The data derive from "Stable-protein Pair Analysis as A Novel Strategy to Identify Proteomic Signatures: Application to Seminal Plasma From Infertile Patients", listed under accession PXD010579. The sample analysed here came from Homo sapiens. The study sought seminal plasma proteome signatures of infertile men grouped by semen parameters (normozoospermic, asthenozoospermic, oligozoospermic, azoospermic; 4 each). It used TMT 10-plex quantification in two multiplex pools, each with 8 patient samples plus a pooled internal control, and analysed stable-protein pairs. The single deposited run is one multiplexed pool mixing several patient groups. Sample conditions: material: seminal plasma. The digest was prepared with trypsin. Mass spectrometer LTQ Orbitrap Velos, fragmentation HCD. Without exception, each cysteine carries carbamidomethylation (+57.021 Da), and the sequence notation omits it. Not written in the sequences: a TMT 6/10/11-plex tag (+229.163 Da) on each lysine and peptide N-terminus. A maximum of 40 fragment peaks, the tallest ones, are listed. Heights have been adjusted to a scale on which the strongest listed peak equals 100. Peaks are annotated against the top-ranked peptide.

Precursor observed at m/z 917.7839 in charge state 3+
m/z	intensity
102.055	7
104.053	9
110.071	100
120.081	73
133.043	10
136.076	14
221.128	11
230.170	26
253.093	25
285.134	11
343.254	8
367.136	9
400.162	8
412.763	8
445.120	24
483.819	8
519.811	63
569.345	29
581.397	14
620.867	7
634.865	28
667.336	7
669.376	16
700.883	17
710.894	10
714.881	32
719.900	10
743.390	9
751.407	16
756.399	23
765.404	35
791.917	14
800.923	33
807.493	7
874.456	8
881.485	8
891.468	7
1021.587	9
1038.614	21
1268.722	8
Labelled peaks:
343.254 → b1
412.763 → b5^2
1038.614 → b7
519.811 → b7^2
569.345 → b8^2
1268.722 → b9
634.865 → b9^2
714.881 → b10^2
765.404 → b11^2
800.923 → b12^2
874.456 → b13^2
581.397 → b3-17
807.493 → b5-17
1021.587 → b7-17
756.399 → b11-18^2
791.917 → b12-18^2
253.093 → HD internal
285.134 → FH internal
367.136 → HDN internal
400.162 → FHD internal
102.055 → immonium E
104.053 → immonium M
110.071 → immonium H
120.081 → immonium F
133.043 → immonium C(cam)
230.170 → cleaved tag
Ranking:
1) LVRPEVDVMCTAFHDNEETFL (confidence 90%)
Mods: only the fixed ones; Elemental formula: C118[13C]4H188N29[15N]O38S2; Bond coverage: 9 of 20; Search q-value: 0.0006; Taxon: Homo sapiens; Neutral mass: 2750.330 Da; Peptide ends: one end was not made by the enzyme